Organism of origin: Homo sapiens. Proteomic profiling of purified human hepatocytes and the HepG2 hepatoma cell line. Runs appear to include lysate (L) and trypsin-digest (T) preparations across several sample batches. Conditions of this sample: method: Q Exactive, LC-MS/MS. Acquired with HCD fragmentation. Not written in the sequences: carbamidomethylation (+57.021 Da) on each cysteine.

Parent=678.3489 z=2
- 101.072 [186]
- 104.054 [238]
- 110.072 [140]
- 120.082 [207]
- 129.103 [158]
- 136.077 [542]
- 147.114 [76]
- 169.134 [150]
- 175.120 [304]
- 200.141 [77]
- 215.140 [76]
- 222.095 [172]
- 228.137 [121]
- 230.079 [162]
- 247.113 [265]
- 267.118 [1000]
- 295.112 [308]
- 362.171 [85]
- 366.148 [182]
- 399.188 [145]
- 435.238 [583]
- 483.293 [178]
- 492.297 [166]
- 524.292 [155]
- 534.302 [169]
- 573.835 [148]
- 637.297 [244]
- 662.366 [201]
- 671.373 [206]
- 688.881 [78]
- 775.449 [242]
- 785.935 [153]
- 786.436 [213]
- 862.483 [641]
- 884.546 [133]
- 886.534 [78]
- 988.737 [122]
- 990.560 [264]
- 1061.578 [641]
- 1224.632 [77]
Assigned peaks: 101.072 (immonium Q), 104.054 (immonium M), 136.077 (immonium Y), 175.120 (y1), 200.141 (internal QV-CO), 228.137 (internal QV), 267.118 (a2), 295.112 (b2), 366.148 (b3), 435.238 (y3), 534.302 (y4), 662.366 (y5), 775.449 (y6), 862.483 (y7), 1061.578 (y9), 1224.632 (y10)
Candidates, best first:
1. MYAQSLQVPYR, very strong, 99%
Modifications: none
Elemental formula: C61H94N16O17S
Mass error: +9.5 ppm
Share of listed intensity explained: 59%
Cleavages seen: 9 of 10
Observed mass: 1354.683 Da
Order not shown by the fragments: P9-Y10